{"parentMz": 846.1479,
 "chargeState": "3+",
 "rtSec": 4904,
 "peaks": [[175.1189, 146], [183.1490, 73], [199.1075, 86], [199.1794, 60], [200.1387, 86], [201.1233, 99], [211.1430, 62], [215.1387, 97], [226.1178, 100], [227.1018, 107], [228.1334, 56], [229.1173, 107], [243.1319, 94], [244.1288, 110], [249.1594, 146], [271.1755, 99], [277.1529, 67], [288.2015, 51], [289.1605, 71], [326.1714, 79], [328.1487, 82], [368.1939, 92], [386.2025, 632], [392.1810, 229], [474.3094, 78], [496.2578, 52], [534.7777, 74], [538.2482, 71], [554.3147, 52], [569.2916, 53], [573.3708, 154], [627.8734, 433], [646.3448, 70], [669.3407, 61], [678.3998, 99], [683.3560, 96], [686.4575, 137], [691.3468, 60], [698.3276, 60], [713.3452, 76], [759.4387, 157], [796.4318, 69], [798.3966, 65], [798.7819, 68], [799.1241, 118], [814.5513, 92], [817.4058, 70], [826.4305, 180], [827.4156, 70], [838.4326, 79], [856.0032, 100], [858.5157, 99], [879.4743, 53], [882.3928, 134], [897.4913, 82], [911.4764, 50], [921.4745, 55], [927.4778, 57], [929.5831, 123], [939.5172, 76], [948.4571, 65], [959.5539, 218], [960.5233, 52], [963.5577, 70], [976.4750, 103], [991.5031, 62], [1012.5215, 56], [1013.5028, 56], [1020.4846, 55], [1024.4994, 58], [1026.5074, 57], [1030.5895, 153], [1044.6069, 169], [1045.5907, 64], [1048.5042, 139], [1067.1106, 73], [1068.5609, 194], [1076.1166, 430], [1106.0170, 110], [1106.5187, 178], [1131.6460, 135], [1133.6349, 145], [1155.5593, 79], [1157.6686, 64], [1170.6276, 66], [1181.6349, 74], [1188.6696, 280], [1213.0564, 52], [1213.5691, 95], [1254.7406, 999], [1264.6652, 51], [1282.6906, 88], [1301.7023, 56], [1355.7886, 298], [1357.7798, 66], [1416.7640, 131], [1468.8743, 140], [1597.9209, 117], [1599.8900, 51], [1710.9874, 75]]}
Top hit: AAKDPETILELTPLDDKIVSLVR 99%
Modifications: none
Calculated mass: 2535.4160 Da
Error: +2.3 ppm
Matched intensity: 61%
Backbone bonds with an ion: 16 of 22
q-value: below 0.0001
Precursor neutral mass: 2535.422 Da
Annotated peaks:
* 175.1189 = y1+
* 183.1490 = int PL-CO
* 199.1075 = int TP
* 200.1387 = int AK
* 201.1233 = int SL
* 211.1430 = int PL
* 215.1387 = int TI
* 227.1018 = int PE
* 229.1173 = int LD
* 243.1319 = int LE
* 244.1288 = int KD
* 271.1755 = b3+
* 326.1714 = int PLD
* 328.1487 = int PET
* 368.1939 = b4-H2O+
* 386.2025 = b4+
* 474.3094 = y4+
* 534.7777 = b10++
* 554.3147 = int PETIL
* 569.2916 = int PLDDK
* 573.3708 = y5+
* 627.8734 = y11++
* 678.3998 = y12++
* 683.3560 = int PETILE
* 686.4575 = y6+
* 713.3452 = b7+
* 798.7819 = y21+++
* 814.5513 = y7+
* 826.4305 = b8+
* 856.0032 = y15++
* 929.5831 = y8+
* 939.5172 = b9+
* 1044.6069 = y9+
* 1067.1106 = y19-H2O++
* 1068.5609 = b10+
* 1076.1166 = y19++
* 1133.6349 = y20++
* 1181.6349 = b11+
* 1188.6696 = y21-H2O++
* 1254.7406 = y11+
* 1264.6652 = b12-H2O+
* 1282.6906 = b12+
* 1355.7886 = y12+
* 1468.8743 = y13+
* 1597.9209 = y14+
* 1710.9874 = y15+
Probable second peptide in the scan: YLDLGTATVLETQLR (2+, m/z 846.96): b2+ 277.1529, y2+ 288.2015, b3+ 392.1810, y6+ 759.4387, y8+ 959.5539, y9+ 1030.5895, y13+ 1416.7640

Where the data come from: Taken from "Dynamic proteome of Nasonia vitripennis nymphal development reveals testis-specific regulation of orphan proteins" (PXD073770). organism=Nasonia vitripennis. Proteins were subjected to digestion with trypsin. For these measurements the instrument was Q Exactive HF.